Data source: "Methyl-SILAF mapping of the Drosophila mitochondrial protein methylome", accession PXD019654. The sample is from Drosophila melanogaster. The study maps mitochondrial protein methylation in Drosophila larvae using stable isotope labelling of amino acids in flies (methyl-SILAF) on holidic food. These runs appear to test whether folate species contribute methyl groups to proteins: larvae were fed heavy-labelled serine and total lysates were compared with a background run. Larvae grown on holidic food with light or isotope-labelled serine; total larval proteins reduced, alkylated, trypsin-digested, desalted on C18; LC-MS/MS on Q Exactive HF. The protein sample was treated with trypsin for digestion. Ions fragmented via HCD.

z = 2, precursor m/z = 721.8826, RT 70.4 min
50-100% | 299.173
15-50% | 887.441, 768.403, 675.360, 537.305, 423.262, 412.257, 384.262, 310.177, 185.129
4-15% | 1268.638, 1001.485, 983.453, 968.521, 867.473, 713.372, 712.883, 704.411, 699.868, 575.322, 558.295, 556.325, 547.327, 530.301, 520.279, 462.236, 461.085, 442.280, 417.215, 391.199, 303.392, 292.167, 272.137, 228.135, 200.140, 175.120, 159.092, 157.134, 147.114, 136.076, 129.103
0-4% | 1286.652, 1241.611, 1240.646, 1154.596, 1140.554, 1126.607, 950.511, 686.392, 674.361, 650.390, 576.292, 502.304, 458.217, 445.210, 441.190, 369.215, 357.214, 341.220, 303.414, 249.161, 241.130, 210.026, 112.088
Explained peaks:
b7	768.403
y5	675.360
y7	887.441
b2	185.129
y1	175.120
parent-17^2	713.372
y8	1001.485
a2	157.134
b11	1268.638
b4	442.280
b8	867.473
Imm-W	159.092
b5	556.325
b9	968.521
y2-17	272.137
parent-18^2	712.883
y4	576.292
Imm-R-17	112.088
y10-17	1241.611
b10	1154.596
a10	1126.607
b9-18	950.511
y3-17	458.217
a11	1240.646
y9-17	1140.554
Proposed peptide: LATRNPDVTWNR
P(correct): 0.99
PTMs: none
Elemental formula: C62H99N21O19
Precursor mass error: +5.6 ppm
Explained intensity: 34%
Bond coverage: 8 of 11
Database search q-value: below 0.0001
Observed mass: 1441.751 Da
Order not shown by the fragments: L1-A2, T3-R4, P6-D7